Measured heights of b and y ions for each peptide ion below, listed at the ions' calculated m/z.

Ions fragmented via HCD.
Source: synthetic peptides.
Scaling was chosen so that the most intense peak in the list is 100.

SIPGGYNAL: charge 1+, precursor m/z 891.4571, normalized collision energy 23
298.176 1 b3
480.245 1 y4
537.267 1 y5
575.282 2 b6
689.325 2 b7
691.341 100 y7
760.362 5 b8

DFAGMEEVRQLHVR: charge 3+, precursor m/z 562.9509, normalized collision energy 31
175.119 3 y1
263.103 17 b2
274.187 1 y2
334.140 2 b3
391.161 1 b4
404.749 1 y6++
411.246 1 y3
454.283 4 y7++
518.804 3 y8++
524.330 1 y4
583.325 8 y9++
648.846 8 y10++
652.389 1 y5
677.356 65 y11++
712.875 100 y12++
786.409 1 y13++

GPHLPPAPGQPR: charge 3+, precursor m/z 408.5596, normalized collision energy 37
155.081 13 b2
175.119 18 y1
251.642 14 b5++
272.172 22 y2
277.656 30 y5++
292.140 23 b3
300.169 4 b6++
400.230 7 y3
405.224 14 b4
457.252 63 y4
502.277 29 b5
554.305 100 y5
625.342 5 y6

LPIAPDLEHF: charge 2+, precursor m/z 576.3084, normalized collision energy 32
166.086 17 y1
211.144 69 b2
303.145 45 y2
324.228 12 b3
379.179 10 y6++
395.265 15 b4
414.698 2 y7++
432.188 7 y3
519.766 45 y9++
545.272 13 y4
607.345 2 b6
660.299 5 y5
757.352 100 y6
828.389 90 y7
849.472 5 b8
941.473 42 y8
1038.526 14 y9

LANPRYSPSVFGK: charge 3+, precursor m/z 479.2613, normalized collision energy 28
147.113 4 y1
185.128 18 b2
204.134 11 y2
299.171 3 b3
317.682 5 y6++
351.203 11 y3
401.714 1 b7++
450.271 2 y4
520.780 1 y9++
537.303 3 y5
569.306 43 y10++
626.328 100 y11++
634.356 8 y6
661.846 93 y12++
721.388 1 y7
802.421 3 b7
884.451 2 y8